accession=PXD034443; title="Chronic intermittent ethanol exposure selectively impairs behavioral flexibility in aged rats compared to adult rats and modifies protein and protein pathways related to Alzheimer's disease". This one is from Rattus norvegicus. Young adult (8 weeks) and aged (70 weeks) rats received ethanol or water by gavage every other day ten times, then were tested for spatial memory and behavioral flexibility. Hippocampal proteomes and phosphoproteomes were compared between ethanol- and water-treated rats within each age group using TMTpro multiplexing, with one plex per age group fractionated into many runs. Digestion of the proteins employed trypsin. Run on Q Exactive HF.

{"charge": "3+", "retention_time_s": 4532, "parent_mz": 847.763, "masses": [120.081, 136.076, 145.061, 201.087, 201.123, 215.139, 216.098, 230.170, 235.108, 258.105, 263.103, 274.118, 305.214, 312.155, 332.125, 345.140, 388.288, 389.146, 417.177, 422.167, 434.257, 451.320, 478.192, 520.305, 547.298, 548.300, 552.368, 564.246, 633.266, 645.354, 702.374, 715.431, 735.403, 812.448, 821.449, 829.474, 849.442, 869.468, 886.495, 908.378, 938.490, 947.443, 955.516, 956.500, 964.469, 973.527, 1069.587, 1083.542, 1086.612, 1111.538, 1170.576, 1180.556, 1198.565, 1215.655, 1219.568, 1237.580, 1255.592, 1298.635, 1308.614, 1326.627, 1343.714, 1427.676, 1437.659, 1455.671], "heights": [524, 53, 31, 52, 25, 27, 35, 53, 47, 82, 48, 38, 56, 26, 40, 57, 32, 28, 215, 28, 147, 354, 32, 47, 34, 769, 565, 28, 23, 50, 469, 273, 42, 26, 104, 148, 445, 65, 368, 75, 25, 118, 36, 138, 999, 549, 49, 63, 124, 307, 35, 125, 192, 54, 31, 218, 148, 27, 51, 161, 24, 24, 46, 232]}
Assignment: [TMTpro]-ENPGFDFSGAEISGNYTK[TMTpro]
Certainty: 0.99
Modified residues: a TMTpro tag on the N-terminus and a TMTpro tag on K18 | Monoisotopic mass: 2540.2680 Da | Intensity explained: 94% | Bonds covered: 17 of 17 | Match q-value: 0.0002 | Source protein: NudC domain-containing protein 2 (Nudcd2, Q5M823) | Measured neutral mass: 2540.267 Da | Stretches of unproven order: none
Annotation: 120.081 is Imm-F, 136.076 is Imm-Y, 145.061 is internal SG, 201.087 is internal AE, 201.123 is internal IS, 216.098 is internal SGA, 235.108 is internal FS, 263.103 is internal FD, 305.214 is intact tag, 345.140 is internal SGAE, 417.177 is internal PGFD, 422.167 is internal SGNY, 434.257 is b1, 451.320 is y1, 520.305 is a2, 548.300 is b2, 552.368 is y2, 564.246 is internal PGFDF, 645.354 is b3, 702.374 is b4, 715.431 is y3, 812.448 is y4-NH3, 821.449 is a5, 829.474 is y4, 849.442 is b5, 869.468 is y5-NH3, 886.495 is y5, 947.443 is b6-NH3, 955.516 is y6-H2O, 956.500 is y6-NH3, 964.469 is b6, 973.527 is y6, 1069.587 is y7-NH3, 1083.542 is a7, 1086.612 is y7, 1111.538 is b7, 1170.576 is a8, 1180.556 is b8-H2O, 1198.565 is b8, 1215.655 is y8, 1237.580 is b9-H2O, 1255.592 is b9, 1298.635 is a10, 1308.614 is b10-H2O, 1326.627 is b10, 1343.714 is y10, 1427.676 is a11, 1437.659 is b11-H2O, 1455.671 is b11